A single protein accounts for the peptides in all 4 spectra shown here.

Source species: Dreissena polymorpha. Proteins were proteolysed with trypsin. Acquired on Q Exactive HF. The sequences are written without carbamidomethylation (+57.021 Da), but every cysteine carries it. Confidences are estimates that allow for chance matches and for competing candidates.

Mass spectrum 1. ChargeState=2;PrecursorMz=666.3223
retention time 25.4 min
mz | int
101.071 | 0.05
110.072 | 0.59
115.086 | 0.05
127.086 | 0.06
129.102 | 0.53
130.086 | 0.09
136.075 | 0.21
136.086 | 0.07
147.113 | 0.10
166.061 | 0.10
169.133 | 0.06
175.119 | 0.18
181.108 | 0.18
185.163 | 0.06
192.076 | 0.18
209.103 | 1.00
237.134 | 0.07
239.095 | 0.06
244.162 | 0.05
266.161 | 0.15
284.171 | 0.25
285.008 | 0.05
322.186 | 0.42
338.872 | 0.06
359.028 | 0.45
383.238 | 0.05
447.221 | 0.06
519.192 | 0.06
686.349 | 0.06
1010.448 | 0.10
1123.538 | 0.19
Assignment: AHLYEGYDVHK
P(correct): 0.99
Other contenders: none
Ion assignments: 209.103 b2, 110.072 imm(H), 129.102 y1-H2O, 322.186 b3, 284.171 y2, 136.075 imm(Y), 1123.538 y9, 181.108 a2, 266.161 y2-H2O, 1010.448 y8, 147.113 y1, 130.086 y1-NH3, 237.134 int VH, 383.238 y3

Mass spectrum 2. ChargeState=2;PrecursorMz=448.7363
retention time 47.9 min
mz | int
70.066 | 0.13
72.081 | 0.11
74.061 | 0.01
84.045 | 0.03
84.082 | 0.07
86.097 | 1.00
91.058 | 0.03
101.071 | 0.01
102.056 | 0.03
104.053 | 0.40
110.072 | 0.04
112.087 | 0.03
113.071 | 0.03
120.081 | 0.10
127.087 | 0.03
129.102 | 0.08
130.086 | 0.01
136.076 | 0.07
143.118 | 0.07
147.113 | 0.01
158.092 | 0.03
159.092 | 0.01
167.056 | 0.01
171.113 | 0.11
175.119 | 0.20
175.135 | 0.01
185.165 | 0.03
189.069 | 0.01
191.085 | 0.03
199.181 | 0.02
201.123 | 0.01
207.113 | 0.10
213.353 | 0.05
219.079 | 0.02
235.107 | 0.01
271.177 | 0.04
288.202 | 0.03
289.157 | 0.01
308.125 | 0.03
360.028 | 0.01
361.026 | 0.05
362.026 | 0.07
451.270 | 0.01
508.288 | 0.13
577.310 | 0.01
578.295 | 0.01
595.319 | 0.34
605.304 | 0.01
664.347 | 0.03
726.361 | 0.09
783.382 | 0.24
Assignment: LGMSGYLR
P(correct): 0.99
Other contenders: none
Ion assignments: 86.097 imm(L/I), 104.053 imm(M), 595.319 y5, 783.382 y7, 175.119 y1, 508.288 y4, 171.113 b2, 726.361 y6, 136.076 imm(Y), 143.118 a2, 271.177 y2-NH3, 288.202 y2, 308.125 int SGY, 112.087 imm(R-NH3), 158.092 y1-NH3, 191.085 int MS-CO, 219.079 int MS, 578.295 y5-NH3, 289.157 y5-H2O(2+), 451.270 y3, 189.069 int GM, 577.310 y5-H2O

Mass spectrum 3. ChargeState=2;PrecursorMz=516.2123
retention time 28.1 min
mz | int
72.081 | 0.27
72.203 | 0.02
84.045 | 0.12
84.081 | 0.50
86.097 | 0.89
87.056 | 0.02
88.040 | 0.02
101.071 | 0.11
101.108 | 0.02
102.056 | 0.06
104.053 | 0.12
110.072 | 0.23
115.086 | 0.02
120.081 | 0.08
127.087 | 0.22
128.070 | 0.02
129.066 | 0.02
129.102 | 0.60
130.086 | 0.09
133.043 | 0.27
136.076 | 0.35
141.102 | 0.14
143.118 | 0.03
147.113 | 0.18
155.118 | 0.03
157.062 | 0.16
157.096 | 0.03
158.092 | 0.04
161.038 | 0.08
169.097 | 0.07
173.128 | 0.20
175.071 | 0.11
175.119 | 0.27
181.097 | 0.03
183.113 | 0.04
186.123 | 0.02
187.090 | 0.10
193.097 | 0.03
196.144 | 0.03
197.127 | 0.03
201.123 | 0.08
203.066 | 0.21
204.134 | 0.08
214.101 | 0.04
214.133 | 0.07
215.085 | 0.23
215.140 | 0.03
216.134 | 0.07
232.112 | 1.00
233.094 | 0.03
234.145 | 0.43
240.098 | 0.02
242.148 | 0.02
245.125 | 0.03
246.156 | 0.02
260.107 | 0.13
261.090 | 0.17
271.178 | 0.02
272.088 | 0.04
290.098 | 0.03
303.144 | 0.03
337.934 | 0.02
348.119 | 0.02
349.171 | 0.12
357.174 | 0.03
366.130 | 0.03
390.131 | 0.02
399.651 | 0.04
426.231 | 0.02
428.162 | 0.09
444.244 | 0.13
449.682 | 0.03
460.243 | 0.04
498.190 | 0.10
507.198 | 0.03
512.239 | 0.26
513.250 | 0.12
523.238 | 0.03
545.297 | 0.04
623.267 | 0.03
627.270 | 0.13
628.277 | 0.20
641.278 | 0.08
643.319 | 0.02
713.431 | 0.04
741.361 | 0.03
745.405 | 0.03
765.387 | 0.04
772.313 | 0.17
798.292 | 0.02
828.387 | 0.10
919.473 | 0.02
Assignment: CVMEYDSK
P(correct): 0.99
Other contenders: none
Ion assignments: 232.112 a2, 129.102 y1-H2O, 84.081 imm(K-NH3), 234.145 y2, 136.076 imm(Y), 72.081 imm(V), 133.043 a1, 512.239 y4, 147.113 y1, 772.313 y6, 260.107 b2, 84.045 imm(E-H2O), 104.053 imm(M), 349.171 y3, 130.086 y1-NH3, 641.278 y5, 216.134 y2-H2O, 102.056 imm(E), 623.267 y5-H2O, 366.130 int YDS, 348.119 int YDS-H2O, 88.040 imm(D), 101.108 imm(K)

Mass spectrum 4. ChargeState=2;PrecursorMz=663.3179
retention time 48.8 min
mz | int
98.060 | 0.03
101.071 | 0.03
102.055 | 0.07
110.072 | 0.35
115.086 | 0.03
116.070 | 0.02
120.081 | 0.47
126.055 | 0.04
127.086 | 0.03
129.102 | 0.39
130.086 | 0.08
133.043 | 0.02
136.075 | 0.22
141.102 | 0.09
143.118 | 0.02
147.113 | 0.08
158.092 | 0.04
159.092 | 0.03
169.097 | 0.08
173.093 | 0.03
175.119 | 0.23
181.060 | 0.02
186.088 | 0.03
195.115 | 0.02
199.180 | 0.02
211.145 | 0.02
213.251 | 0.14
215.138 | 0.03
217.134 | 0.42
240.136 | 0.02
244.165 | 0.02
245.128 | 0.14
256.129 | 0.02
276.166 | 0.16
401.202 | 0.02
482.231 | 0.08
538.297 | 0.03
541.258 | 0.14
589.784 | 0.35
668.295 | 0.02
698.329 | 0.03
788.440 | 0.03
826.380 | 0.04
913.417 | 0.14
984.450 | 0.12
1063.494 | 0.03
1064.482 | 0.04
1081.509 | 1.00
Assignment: FPPASQCYSLR
P(correct): 0.99
Other contenders: none
Ion assignments: 1081.509 y9, 120.081 imm(F), 217.134 a2, 589.784 y10(2+), 175.119 y1, 136.075 imm(Y), 541.258 y9(2+), 913.417 y7, 245.128 b2, 984.450 y8, 141.102 int PA-CO, 169.097 int PA, 158.092 y1-NH3, 826.380 y6, 1064.482 y9-NH3, 698.329 y5, 1063.494 y9-H2O, 101.071 imm(Q), 538.297 y4, 256.129 int PAS, 195.115 int PP, 133.043 imm(C(cam))

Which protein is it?
Purine nucleoside phosphorylase (DPMN_126390, A0A9D4JY33).

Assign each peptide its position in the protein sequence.
AHLYEGYDVHK (113-123), FPPASQCYSLR (187-197), LGMSGYLR (209-216), CVMEYDSK (273-280).

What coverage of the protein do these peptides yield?
In residues: 38 of 310, or 12%.